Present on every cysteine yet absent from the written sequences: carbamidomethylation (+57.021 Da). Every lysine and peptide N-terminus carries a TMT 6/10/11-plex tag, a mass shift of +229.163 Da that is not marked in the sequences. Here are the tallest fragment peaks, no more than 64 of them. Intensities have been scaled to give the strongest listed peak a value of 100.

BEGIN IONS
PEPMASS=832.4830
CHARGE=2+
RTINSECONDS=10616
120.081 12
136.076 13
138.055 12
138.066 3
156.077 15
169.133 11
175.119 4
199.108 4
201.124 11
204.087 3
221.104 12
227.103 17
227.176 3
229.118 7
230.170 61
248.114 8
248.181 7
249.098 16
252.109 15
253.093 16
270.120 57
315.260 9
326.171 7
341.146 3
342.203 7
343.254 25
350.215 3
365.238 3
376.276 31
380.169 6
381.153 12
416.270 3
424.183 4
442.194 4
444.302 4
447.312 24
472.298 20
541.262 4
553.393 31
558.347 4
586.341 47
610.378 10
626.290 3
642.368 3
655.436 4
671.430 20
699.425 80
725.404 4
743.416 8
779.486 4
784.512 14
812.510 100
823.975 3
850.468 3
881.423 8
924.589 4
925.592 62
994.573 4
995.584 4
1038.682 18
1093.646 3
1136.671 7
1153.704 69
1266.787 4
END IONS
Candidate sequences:
1. LENLLLLDLQHN (secure)
Modified residues: only the fixed ones; Chemical formula: C72[13C]4H127N18[15N]O22; Calculated mass: 1662.9508 Da; Precursor mass error: +0.4 ppm; Explained intensity: 68%; Bonds covered: 10 of 11; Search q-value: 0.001; Protein's organism: Homo sapiens; Cleavage: one end was not made by the enzyme
Ion assignments:
mz,ion
812.510,b5
699.425,b4
1153.704,b8
925.592,b6
230.170,whole tag
270.120,y2
586.341,b3
343.254,b1
472.298,b2
671.430,a4
1038.682,b7
253.093,y2-NH3
252.109,y2-H2O
784.512,a5
381.153,y3-NH3
201.124,int LD-CO
315.260,a1
229.118,int LD
342.203,int LLD
1136.671,b8-NH3
380.169,y3-H2O
1266.787,b9
558.347,a3
444.302,a2
823.975,p-NH3^2
227.176,int LL
626.290,y5

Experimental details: The biological material was derived from Homo sapiens. The sample: material: lung tissue; clinical group: never-smoker lung adenocarcinoma without EGFR or ALK alteration; extract: tryptic peptides, high-pH reversed-phase fraction, global proteome; fraction: 13. Peptides were produced with trypsin as the protease. The instrument was Q Exactive, and the fragmentation method was HCD.